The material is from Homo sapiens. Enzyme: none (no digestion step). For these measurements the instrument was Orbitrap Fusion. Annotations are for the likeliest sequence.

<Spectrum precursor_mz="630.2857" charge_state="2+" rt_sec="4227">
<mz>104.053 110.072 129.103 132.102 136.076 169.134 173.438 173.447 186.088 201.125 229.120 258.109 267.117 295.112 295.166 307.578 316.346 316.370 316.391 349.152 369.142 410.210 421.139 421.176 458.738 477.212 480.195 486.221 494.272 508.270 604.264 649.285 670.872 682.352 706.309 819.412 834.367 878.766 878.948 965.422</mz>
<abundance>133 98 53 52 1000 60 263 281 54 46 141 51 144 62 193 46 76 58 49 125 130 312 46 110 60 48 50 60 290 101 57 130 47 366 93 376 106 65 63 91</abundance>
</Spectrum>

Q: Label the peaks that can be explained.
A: 132.102 y_1, 295.166 y_2, 229.120 b_2, 486.221 b_4, 649.285 b_5, 706.309 b_6, 834.367 b_7, 201.125 a_2, 349.152 internal QYG, 421.176 internal EQY, 477.212 internal QYGQ, 480.195 internal YGQM, 104.053 Imm-M, 136.076 Imm-Y

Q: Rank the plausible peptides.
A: VEEQYGQMYI
Conf.: near certain

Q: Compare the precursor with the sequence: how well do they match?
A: Taking 630.2843 as the calculated m/z, the error equals +2.3 ppm.

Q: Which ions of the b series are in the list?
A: b2, b4, b5, b6 and b7.

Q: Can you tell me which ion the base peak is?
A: m/z 136.076 = Imm-Y; the immonium ion of tyrosine.

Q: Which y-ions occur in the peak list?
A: y1 and y2.